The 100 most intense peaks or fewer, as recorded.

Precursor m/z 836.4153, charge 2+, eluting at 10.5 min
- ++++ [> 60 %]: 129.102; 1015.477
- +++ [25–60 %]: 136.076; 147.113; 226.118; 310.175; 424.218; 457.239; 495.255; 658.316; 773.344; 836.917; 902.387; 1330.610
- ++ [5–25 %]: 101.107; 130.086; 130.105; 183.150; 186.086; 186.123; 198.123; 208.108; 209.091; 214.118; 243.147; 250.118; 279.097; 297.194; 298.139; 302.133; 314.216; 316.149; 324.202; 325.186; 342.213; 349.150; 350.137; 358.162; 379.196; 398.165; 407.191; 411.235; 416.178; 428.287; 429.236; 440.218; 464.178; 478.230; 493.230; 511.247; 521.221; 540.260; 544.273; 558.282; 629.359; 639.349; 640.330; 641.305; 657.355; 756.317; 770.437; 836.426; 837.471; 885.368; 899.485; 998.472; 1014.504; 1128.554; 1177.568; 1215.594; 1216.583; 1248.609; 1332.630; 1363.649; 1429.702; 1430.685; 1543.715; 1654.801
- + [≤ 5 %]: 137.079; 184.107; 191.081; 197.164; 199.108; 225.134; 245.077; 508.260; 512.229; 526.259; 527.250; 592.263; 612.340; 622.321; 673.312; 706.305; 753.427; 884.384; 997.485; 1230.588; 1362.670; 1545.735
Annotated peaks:
- 147.11: y1
- 310.18: y2
- 424.22: y3
- 495.26: y4
- 658.32: y5
- 773.34: y6
- 902.39: y7
- 1015.48: y8
- 1128.55: y9
- 1215.59: y10
- 1330.61: y11
- 1543.72: y13
- 243.15: b2
- 342.21: b3
- 457.24: b4
- 544.27: b5
- 657.36: b6
- 770.44: b7
- 899.49: b8
- 1014.50: b9
- 1177.57: b10
- 1248.61: b11
- 129.10: y1-H2O
- 130.09: y1-NH3
- 407.19: y3-NH3
- 478.23: y4-NH3
- 756.32: y6-NH3
- 884.38: y7-H2O
- 885.37: y7-NH3
- 225.13: b2-H2O
- 226.12: b2-NH3
- 324.20: b3-H2O
- 325.19: b3-NH3
- 440.22: b4-NH3
- 526.26: b5-H2O
- 527.25: b5-NH3
- 639.35: b6-H2O
- 640.33: b6-NH3
- 997.49: b9-NH3
- 1230.59: b11-H2O
- 673.31: b12-NH3(2+)
- 101.11: a1
- 314.22: a3
- 629.36: a6
- 186.09: AN internal
- 186.12: NV-CO internal
- 214.12: NV internal
- 245.08: ED internal
- 279.10: DY internal
- 298.14: DSI-H2O internal
- 302.13: VDS internal
- 316.15: DSI internal
- 349.15: YAN internal
- 350.14: DYA internal
- 358.16: LED internal
- 416.18: NVDS internal
- 429.24: DSIL internal
- 464.18: DYAN internal
- 521.22: LEDY internal
- 136.08: imm. Y
- 130.11: y1-H2O M+1
- 137.08: imm. Y M+1
Match: KNVDSILEDYANYK [0.99]
Chemical formula: C74H114N18O26
Share of listed intensity explained: 78%
Cleavages seen: 13 of 13
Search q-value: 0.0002
Precursor neutral mass: 1670.816 Da

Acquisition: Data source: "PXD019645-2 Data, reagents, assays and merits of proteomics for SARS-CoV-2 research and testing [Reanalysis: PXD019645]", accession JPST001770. The proteins had been digested by trypsin. The instrument in this experiment was Orbitrap Fusion Lumos.